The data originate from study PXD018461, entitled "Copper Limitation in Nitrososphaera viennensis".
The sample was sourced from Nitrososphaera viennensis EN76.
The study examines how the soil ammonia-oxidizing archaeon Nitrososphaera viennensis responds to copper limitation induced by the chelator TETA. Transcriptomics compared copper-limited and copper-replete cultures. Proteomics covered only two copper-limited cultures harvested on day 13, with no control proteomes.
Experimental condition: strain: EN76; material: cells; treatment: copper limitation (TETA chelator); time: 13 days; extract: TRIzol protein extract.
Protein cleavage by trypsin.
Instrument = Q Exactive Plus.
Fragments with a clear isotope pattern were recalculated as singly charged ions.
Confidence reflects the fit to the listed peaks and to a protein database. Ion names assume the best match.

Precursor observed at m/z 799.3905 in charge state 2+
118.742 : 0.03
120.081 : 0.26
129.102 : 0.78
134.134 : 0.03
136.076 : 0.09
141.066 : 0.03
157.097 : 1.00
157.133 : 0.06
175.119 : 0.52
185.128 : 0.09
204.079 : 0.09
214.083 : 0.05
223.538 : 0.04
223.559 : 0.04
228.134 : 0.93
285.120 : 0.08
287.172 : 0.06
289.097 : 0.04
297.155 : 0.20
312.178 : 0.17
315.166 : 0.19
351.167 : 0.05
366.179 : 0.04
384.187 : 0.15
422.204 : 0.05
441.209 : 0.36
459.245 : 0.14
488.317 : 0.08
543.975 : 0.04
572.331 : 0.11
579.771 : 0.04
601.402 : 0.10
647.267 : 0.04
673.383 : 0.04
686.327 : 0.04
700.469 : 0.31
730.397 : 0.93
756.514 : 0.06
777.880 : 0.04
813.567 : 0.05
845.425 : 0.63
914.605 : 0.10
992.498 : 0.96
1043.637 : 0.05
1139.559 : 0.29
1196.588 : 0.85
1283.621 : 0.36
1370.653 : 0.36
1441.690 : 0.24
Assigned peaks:
y1 175.119
y2 312.178
y3 459.245
y4 572.331
y5 673.383
y6 730.397
y7 845.425
y8 992.498
y10 1196.588
y11 1283.621
y12 1370.653
y13 1441.690
b1 157.097
b2 228.134
b3 315.166
b3-H2O 297.155
b4-H2O 384.187
b5-H2O 441.209
a1 129.102
a3 287.172
imm F 120.081
Likeliest peptide: [+43.0058]-LASSGFFDGTLFHR (90%)
Modifications: carbamylation on the N-terminus
Formula: C73H104N20O21
Monoisotopic mass: 1596.7685 Da
Precursor mass error: -1.3 ppm
Matched intensity: 82%
Organism: Nitrososphaera viennensis